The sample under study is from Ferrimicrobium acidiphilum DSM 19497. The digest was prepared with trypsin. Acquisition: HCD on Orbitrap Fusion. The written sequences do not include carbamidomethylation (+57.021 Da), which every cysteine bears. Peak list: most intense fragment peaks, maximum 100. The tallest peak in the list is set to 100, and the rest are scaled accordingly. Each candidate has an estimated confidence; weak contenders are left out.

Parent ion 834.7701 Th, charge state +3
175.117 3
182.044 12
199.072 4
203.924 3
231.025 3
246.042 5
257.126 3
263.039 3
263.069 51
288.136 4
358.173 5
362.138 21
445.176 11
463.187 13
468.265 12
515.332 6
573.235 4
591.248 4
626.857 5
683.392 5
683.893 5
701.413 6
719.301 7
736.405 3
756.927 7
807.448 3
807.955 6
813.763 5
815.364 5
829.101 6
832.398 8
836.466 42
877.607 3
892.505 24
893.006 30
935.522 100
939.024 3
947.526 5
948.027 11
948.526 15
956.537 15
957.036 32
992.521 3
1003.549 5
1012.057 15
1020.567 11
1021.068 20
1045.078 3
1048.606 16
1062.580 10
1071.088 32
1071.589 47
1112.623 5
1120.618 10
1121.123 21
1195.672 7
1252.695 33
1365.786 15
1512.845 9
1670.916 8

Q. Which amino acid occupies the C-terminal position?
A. It is arginine (R).

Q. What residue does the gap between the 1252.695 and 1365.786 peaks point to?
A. Spacing 113.091 -> leucine or isoleucine (L/I), residue mass 113.084.

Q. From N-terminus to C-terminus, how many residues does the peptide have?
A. 21 residues.

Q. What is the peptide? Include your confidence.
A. DM[Oxidation]VTQQLGTFLGFIPHWNIIR (99%)

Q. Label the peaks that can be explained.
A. y1 175.117 | y4 515.332 | y5 701.413 | y7 935.522 | y7^2+ 468.265 | y8 1048.606 | y9 1195.672 | y10 1252.695 | y10^2+ 626.857 | y11 1365.786 | y11^2+ 683.392 | y12 1512.845 | y12^2+ 756.927 | y13^2+ 807.448 | y14 1670.916 | y15^2+ 892.505 | y16^2+ 956.537 | y17^2+ 1020.567 | y18^2+ 1071.088 | y19^2+ 1120.618 | b2 263.069 | b3 362.138 | b4 463.187 | b5 591.248 | b6 719.301 | b7 832.398 | y16-18^2+ 947.526 | y16-17^2+ 948.027 | y17-17^2+ 1012.057 | y18-17^2+ 1062.580 | b2-64 199.072 | b4-18 445.176 | b5-18 573.235 | b7-17 815.364 | p-17^3+ 829.101 | int(QQ) 257.126 | int(TQQ) 358.173 | y11^2+ isotope 683.893 | y13^2+ isotope 807.955 | y15^2+ isotope 893.006 | y16-17^2+ isotope 948.526 | y16^2+ isotope 957.036 | y17^2+ isotope 1021.068 | y18^2+ isotope 1071.589 | y19^2+ isotope 1121.123

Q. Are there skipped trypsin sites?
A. None were missed.

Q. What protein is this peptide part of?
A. NADH-quinone oxidoreductase subunit H (nqo8, A0A0D8FWK4), residues 192 to 212.

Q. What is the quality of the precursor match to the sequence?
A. Using the theoretical m/z of 834.7703, one obtains an error of -0.2 ppm.

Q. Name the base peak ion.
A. m/z 935.522 is y7: the last 7 residues (PHWNIIR), charge 1+.